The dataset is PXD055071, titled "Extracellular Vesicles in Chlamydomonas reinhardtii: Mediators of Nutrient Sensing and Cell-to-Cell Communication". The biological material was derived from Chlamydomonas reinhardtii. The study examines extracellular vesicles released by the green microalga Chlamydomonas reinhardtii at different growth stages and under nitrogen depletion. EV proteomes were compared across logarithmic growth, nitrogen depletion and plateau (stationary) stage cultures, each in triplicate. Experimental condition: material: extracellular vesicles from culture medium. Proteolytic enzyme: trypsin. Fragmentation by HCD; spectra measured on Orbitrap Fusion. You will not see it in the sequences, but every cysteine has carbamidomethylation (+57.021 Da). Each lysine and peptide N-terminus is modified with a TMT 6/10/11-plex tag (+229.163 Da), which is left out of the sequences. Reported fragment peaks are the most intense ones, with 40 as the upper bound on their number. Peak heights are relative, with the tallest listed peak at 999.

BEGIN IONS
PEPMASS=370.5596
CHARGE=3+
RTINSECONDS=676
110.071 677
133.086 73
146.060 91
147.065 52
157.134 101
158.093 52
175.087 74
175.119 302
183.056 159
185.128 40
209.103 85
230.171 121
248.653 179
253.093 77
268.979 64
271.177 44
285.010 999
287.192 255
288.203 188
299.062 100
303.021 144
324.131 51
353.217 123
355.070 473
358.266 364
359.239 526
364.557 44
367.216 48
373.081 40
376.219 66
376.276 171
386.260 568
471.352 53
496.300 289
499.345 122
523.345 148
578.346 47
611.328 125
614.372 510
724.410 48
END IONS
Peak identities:
175.119 y1
288.203 y2
359.239 y3
496.300 y4
248.653 y4^2
611.328 y5
724.410 y6
287.192 b1
386.260 b2
499.345 b3
614.372 b4
376.219 b5^2
158.093 y1-17
271.177 y2-17
367.216 b5-18^2
358.266 a2
471.352 a3
364.557 precursor-18^3
157.134 AI-28 internal
185.128 AI internal
209.103 HA internal
253.093 DH internal
324.131 DHA internal
110.071 imm(H)
230.171 intact tag
Interpretation: GVIDHAIR
Certainty: 99%
Chemical formula: C46[13C]4H85N14[15N]O13
Error: +1.2 ppm
Intensity explained: 64%
Backbone bonds with an ion: 7 of 7
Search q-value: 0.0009
Observed mass: 1108.657 Da